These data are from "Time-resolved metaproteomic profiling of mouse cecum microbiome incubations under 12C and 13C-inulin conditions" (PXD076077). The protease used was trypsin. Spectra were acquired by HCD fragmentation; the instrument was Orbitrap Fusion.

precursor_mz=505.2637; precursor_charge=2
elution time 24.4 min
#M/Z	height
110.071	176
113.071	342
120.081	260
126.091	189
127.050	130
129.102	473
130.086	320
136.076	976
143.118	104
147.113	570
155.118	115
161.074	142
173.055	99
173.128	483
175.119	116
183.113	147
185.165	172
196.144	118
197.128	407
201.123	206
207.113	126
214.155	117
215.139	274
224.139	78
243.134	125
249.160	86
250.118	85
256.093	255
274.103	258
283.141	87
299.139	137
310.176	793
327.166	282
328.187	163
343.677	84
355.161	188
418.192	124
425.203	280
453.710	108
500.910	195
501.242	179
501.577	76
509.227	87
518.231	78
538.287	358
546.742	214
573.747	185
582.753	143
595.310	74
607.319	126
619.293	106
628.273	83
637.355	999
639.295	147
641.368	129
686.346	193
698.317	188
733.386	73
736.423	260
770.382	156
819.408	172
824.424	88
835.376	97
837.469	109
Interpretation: GDTVVIDYK - very high
Chemical formula: C45H72N10O16
Error: +0.1 ppm
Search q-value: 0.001
Measured neutral mass: 1008.513 Da
Order not fixed by the main ion series: G1-D2
Fragment annotation: 129.102 y1-18, 130.086 y1-17, 136.076 immonium Y, 147.113 y1, 173.055 b2, 256.093 b3-18, 274.103 b3, 310.176 y2, 328.187 internal-VID, 355.161 b4-18, 425.203 y3, 538.287 y4, 637.355 y5, 736.423 y6, 837.469 y7